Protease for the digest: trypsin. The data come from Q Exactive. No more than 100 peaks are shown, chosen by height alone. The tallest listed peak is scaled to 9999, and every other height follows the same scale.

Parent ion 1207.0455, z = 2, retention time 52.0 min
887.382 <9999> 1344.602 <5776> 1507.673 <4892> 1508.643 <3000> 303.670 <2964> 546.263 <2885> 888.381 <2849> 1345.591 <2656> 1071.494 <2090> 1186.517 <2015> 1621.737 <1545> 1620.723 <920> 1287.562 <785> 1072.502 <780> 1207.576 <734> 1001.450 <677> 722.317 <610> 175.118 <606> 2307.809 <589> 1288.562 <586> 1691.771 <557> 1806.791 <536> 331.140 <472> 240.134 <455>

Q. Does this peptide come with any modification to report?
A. None to report.

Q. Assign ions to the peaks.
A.
- 175.118: y1
- 331.140: b3
- 546.263: y5
- 722.317: b6
- 887.382: y8
- 888.381: y8 13C
- 1071.494: y10
- 1072.502: y10 13C
- 1186.517: y11
- 1287.562: y12
- 1288.562: y12 13C
- 1344.602: y13
- 1507.673: y14
- 1620.723: y15
- 1621.737: y15 13C
- 1691.771: y16
- 1806.791: y17

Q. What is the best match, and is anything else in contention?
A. WGSLYDALYGTDALPEDNGAER
Posterior probability: 0.99
Competing matches: none

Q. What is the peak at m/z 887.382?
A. m/z 887.382 is labelled y8, which refers to the last 8 residues (PEDNGAER), charge 1+.

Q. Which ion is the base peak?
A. Peak at m/z 887.382, assigned y8: the last 8 residues (PEDNGAER), charge 1+.

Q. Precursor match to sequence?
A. By calculation the m/z is 1207.0508, which means an error of -4.4 ppm.

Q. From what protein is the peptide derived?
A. Malate synthase G (glcB, A0AB73G1G5, Burkholderia ubonensis), residues 132 to 153.